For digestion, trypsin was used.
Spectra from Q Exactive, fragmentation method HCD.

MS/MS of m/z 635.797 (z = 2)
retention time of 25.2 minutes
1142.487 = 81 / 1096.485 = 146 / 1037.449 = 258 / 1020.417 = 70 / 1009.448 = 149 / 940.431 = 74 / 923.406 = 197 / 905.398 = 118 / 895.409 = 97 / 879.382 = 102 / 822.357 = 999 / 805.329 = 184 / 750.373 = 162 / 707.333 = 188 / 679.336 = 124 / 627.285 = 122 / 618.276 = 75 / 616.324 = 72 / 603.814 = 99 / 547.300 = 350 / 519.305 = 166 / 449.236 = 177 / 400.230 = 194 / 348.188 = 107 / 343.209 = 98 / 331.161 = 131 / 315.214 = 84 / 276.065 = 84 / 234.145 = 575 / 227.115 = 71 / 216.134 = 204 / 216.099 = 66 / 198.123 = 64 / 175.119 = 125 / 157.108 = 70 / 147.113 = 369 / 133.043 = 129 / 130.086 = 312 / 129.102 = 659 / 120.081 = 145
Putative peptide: RSVGFC[Carbamidomethyl]DTNSK
Confidence: 0.99
PTMs: carbamidomethylation on C6
Chemical formula: C51H83N17O19S
Matched intensity: 88%
Bond coverage: 8 of 10
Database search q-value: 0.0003
Observed mass: 1269.579 Da
Annotated peaks: 147.113: y1 | 234.145: y2 | 348.188: y3 | 449.236: y4 | 343.209: b3 | 400.230: b4 | 547.300: b5 | 707.333: b6 | 822.357: b7 | 923.406: b8 | 1037.449: b9 | 129.102: y1-H2O | 130.086: y1-NH3 | 216.134: y2-H2O | 331.161: y3-NH3 | 1009.448: y9-H2O | 1096.485: y10-H2O | 227.115: b2-NH3 | 805.329: b7-NH3 | 905.398: b8-H2O | 1020.417: b9-NH3 | 315.214: a3 | 519.305: a5 | 679.336: a6 | 895.409: a8 | 627.285: precursor-NH3^2 | 216.099: TN internal | 276.065: C[Carbamidomethyl]D internal | 120.081: imm F | 133.043: imm C(cam)